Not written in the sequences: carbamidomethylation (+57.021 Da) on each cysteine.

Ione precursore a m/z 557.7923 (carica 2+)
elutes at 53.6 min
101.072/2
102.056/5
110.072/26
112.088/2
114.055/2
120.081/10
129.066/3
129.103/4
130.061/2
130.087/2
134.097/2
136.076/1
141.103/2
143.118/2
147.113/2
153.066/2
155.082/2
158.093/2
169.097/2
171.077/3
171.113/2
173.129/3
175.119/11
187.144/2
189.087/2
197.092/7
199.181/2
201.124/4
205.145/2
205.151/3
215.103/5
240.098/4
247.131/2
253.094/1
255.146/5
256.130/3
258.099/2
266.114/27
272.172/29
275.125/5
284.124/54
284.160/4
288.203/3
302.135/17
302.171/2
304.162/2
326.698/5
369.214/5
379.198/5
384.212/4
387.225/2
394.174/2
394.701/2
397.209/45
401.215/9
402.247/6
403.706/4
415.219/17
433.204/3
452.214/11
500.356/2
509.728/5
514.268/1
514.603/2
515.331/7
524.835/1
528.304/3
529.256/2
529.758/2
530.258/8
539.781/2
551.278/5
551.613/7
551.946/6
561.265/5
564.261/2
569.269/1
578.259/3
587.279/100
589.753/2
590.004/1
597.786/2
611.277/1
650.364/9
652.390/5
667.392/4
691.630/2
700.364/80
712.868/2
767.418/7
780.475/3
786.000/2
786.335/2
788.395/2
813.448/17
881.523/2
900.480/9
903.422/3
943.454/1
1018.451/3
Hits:
  [Acetyl]-ATSLLGEEPR [more likely than not]
  [Acetyl]-ATSILGEEPR [less likely]
Measured neutral mass: 1113.570 Da
What each peak is under the best match: 102.06 (imm E); 112.09 (imm R-NH3); 114.06 (b(1)); 143.12 (internal LG-CO); 158.09 (y(1)-NH3); 171.08 (internal TS-H2O); 171.11 (internal LG); 173.13 (internal SL-CO); 175.12 (y(1)); 189.09 (internal TS); 197.09 (b(2)-H2O); 201.12 (internal SL); 215.10 (b(2)); 255.15 (y(2)-NH3); 272.17 (y(2)); 284.12 (b(3)-H2O); 284.16 (internal TSL-H2O); 302.14 (b(3)); 302.17 (internal TSL); 387.23 (a(4)); 397.21 (b(4)-H2O); 401.22 (y(3)); 415.22 (b(4)); 528.30 (b(5)); 530.26 (y(4)); 569.27 (y(5)-H2O); 587.28 (y(5)); 700.36 (y(6)); 813.45 (y(7)); 900.48 (y(8))

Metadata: Sample: Homo sapiens. Recorded for this sample: strain: U2OS; material: cells; method: Q Exactive HF; fraction: F1. Frag. method: HCD.